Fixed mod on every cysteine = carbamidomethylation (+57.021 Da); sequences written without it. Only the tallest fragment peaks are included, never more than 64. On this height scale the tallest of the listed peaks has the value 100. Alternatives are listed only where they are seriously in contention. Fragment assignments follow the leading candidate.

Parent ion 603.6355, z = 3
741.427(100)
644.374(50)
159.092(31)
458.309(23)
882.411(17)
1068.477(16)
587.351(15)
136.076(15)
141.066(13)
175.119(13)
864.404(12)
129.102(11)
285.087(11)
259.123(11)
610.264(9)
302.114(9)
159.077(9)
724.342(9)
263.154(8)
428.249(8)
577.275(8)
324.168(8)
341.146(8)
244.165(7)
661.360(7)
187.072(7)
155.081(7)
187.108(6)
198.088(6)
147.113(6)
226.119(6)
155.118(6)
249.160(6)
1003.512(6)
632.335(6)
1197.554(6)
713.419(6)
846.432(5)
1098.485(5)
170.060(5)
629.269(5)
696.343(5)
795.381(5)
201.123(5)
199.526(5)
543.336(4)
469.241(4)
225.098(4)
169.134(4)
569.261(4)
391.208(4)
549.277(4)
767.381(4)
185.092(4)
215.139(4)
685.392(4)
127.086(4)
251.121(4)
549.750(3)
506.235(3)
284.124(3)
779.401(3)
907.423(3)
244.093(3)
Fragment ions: 127.09 -> GP-CO internal, 155.08 -> GP internal, 159.08 -> a2, 175.12 -> y1, 187.07 -> b2, 244.09 -> b3, 284.12 -> ADP internal, 341.15 -> b4, 391.21 -> GPVH internal, 458.31 -> y4, 549.28 -> a6, 577.28 -> b6, 587.35 -> y5, 644.37 -> y6, 696.34 -> a7, 724.34 -> b7, 741.43 -> y7, 767.38 -> a8, 795.38 -> b8, 864.40 -> b9-H2O, 882.41 -> b9, 1068.48 -> b11
First choice: ADGPVHFASADPGEGLLR
Assignment confidence: near certain
Mods: none | Monoisotopic mass: 1807.8853 Da | Precursor error: -0.4 ppm | Intensity explained: 53% | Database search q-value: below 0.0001 | Species: Schistosoma mansoni | Stretches of unproven order: A1-D2, V5-H6, A10-D11, G15-L17

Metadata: Sample organism: Schistosoma mansoni. Conditions of this sample: material: esophageal fragment; time: adult, 45 days after mouse infection. Cleaved with trypsin.